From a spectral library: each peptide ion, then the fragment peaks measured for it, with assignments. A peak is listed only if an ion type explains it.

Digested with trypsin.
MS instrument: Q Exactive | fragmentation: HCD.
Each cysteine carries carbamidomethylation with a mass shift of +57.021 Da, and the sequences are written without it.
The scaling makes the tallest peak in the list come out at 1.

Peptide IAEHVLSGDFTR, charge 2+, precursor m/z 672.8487
{102.055, 0.05} imm. E
{110.071, 0.44} imm. H
{120.080, 0.13} imm. F
{157.133, 0.15} a2
{158.092, 0.06} y1-NH3
{173.127, 0.06} int. LS-CO
{175.118, 0.25} y1
{185.127, 0.20} b2
{185.164, 0.05} int. VL-CO
{201.123, 0.06} int. LS
{209.138, 0.15} int. HV-CO
{213.159, 0.05} int. VL
{237.134, 0.13} int. HV
{249.097, 0.11} int. EH-H2O
{267.108, 0.22} int. EH
{338.143, 0.09} int. AEH
{423.234, 0.44} y3
{437.212, 0.08} int. AEHV
{451.229, 0.37} b4
{516.266, 0.23} y9(2+)
{522.301, 0.18} a5
{550.301, 0.21} b5
{580.785, 0.06} y10(2+)
{595.279, 0.12} y5
{616.304, 0.05} y11(2+)
{616.811, 0.07} y11(2+) isotope
{682.313, 0.50} y6
{795.397, 1.00} y7
{894.464, 0.50} y8
{922.455, 0.05} b9
{1031.516, 0.17} y9
{1160.568, 0.08} y10
Probability: 99%

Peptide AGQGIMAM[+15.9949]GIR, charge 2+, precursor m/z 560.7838
{84.045, 0.12} imm. Q-NH3
{86.097, 1.00} imm. L/I
{101.071, 0.21} a2
{129.066, 0.08} b2
{175.119, 0.17} y1
{288.204, 0.04} y2
{314.146, 0.08} b4
{345.223, 0.04} y3
{499.297, 0.07} y5-CH4SO
{552.275, 0.05} precursor-NH3(2+)
{563.297, 0.07} y5
{630.342, 0.16} y6-CH4SO
{694.335, 0.12} y6
{800.439, 0.14} y8-CH4SO
{864.434, 0.09} y8
Probability: 95%

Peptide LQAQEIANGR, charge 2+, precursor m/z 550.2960
{84.044, 0.06} imm. E-H2O
{86.097, 0.98} imm. L/I
{101.071, 0.07} imm. Q
{102.055, 0.04} imm. E
{158.092, 0.04} y1-NH3
{172.107, 0.04} int. QA-CO
{175.119, 0.21} y1
{200.102, 0.10} int. QA
{214.156, 0.05} a2
{225.123, 0.17} b2-NH3
{232.139, 0.06} y2
{242.149, 0.46} b2
{313.186, 0.11} b3
{346.182, 0.06} y3
{417.218, 0.20} y4
{484.747, 0.07} y9-H2O(2+)
{485.247, 0.09} y9-H2O(2+) isotope
{530.302, 0.26} y5
{659.346, 0.31} y6
{769.386, 0.04} y7-H2O
{787.401, 0.25} y7
{858.439, 1.00} y8
Probability: 99%

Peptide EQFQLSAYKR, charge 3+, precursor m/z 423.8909
{101.071, 0.10} imm. Q
{102.055, 0.20} a1
{120.080, 1.00} imm. F
{136.075, 0.13} imm. Y
{173.128, 0.05} int. LS-CO
{175.118, 0.25} y1
{201.123, 0.15} int. LS
{233.641, 0.04} y3(2+)
{240.097, 0.27} b2-H2O
{241.080, 0.03} b2-NH3
{248.138, 0.02} int. QF-CO
{258.107, 0.05} b2
{269.159, 0.10} y4(2+)
{276.133, 0.30} int. QF
{286.185, 0.04} y2-NH3
{292.165, 0.02} int. YK
{303.213, 0.10} y2
{312.676, 0.27} y5(2+)
{369.217, 0.18} y6(2+)
{387.164, 0.18} b3-H2O
{433.246, 0.06} y7(2+)
{466.276, 0.27} y3
{506.779, 0.08} y8(2+)
{537.312, 0.28} y4
{562.299, 0.06} y9-NH3(2+)
{606.333, 0.04} y5-H2O
{607.320, 0.05} y5-NH3
{624.344, 0.69} y5
{719.411, 0.03} y6-H2O
{737.427, 0.51} y6
{848.455, 0.09} y7-NH3
{865.485, 0.05} y7
Probability: 99%

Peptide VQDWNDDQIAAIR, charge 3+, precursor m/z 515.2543
{158.091, 0.10} y1-NH3
{159.091, 0.11} imm. W
{175.119, 0.40} y1
{200.140, 0.07} a2
{228.133, 0.26} b2
{271.175, 0.08} y2-NH3
{288.203, 0.10} y2
{343.161, 0.30} b3
{359.239, 0.21} y3
{430.276, 1.00} y4
{531.183, 0.07} int. DWND
{543.360, 0.51} y5
{654.389, 0.11} y6-NH3
{671.417, 0.13} y6
{786.448, 0.08} y7
Probability: 99%